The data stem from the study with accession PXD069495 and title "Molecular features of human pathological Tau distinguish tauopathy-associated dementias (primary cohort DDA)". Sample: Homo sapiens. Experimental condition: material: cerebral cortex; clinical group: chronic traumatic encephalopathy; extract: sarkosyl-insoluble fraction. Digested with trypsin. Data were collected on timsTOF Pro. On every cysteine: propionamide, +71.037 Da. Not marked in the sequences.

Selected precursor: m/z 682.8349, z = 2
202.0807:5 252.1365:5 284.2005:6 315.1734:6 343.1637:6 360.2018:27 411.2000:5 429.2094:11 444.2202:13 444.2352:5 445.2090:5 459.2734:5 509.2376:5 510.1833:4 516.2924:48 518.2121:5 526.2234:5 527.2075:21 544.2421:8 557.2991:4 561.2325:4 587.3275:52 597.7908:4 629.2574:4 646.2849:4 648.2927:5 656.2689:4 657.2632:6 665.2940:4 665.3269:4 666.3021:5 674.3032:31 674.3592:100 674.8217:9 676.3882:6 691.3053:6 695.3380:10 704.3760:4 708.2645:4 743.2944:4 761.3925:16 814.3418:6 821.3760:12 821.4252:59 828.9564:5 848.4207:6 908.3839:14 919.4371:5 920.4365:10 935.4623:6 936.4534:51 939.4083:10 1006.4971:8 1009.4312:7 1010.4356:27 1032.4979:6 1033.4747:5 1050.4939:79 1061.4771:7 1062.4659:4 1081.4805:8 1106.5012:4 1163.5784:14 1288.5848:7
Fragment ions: 360.20 = y3, 459.27 = y4, 516.29 = y5, 587.33 = y6, 674.36 = y7, 821.43 = y8, 936.45 = y9, 1050.49 = y10, 1163.58 = y11, 202.08 = b2, 429.21 = b4, 544.24 = b5, 691.31 = b6, 919.44 = y9-NH3, 1032.50 = y10-H2O, 1033.47 = y10-NH3, 411.20 = b4-H2O, 526.22 = b5-H2O, 527.21 = b5-NH3, 343.16 = internal IND
Candidate sequences:
1) SNINDFSAGVANR, 99%
PTMs: none
Elemental formula: C56H89N19O21
Share of listed intensity explained: 61%
Bonds covered: 9 of 12
Species: Homo sapiens
Observed mass: 1363.655 Da
Residues whose order the peaks leave open: S1-N2, A11-R13